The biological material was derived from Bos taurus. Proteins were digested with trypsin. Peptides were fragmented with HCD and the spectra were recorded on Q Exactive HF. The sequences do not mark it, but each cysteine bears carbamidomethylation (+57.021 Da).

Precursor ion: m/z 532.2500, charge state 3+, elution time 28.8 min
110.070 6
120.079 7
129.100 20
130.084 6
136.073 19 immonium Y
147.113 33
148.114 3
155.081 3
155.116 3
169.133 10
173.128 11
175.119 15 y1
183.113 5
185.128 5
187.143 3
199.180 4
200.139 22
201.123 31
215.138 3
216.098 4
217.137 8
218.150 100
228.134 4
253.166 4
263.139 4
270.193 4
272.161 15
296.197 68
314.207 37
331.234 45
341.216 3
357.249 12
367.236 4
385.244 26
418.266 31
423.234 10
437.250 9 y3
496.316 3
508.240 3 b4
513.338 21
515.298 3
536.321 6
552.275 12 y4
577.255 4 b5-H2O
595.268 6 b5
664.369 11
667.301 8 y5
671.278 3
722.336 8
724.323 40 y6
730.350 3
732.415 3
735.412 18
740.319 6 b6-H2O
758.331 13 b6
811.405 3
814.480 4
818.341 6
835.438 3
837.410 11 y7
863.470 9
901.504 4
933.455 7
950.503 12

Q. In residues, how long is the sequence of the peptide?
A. Number of residues: 13.

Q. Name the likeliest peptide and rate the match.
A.
  KTYDSYLGDDYVR [0.99]

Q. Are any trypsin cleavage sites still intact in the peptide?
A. 1, located after K1.